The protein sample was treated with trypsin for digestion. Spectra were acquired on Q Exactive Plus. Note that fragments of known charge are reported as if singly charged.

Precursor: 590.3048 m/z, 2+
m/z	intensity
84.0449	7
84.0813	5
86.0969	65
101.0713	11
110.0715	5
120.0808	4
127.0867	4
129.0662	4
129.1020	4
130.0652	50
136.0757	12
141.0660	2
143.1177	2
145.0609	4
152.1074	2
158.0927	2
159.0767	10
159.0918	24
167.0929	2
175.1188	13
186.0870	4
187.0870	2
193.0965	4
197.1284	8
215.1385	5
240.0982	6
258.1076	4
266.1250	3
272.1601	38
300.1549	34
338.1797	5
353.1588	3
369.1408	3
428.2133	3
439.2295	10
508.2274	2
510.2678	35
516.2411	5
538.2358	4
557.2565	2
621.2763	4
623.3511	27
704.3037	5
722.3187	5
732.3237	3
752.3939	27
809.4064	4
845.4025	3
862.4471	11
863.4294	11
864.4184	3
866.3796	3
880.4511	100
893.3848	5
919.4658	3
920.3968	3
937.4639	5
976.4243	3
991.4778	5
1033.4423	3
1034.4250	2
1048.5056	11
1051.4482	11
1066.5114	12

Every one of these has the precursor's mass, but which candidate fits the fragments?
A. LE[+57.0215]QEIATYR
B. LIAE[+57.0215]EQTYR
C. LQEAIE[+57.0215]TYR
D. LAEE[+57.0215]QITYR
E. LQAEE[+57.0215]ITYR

LE[+57.0215]QEIATYR, option A. b and y ions matched: 11 for A, 4 for B, 5 for C, 4 for D and 4 for E.

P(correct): 0.90
Peaks accounted for: {"84.0449": "immonium E-H2O", "86.0969": "immonium L/I", "101.0713": "immonium Q", "136.0757": "immonium Y", "158.0927": "y(1)-NH3", "175.1188": "y(1)", "240.0982": "internal QE-H2O", "258.1076": "internal QE", "272.1601": "a(2)", "300.1549": "b(2)", "338.1797": "y(2)", "428.2133": "b(3)", "439.2295": "y(3)", "510.2678": "y(4)", "557.2565": "b(4)", "623.3511": "y(5)", "752.3939": "y(6)", "862.4471": "y(7)-H2O", "863.4294": "y(7)-NH3", "880.4511": "y(7)", "1048.5056": "y(8)-H2O", "1066.5114": "y(8)"}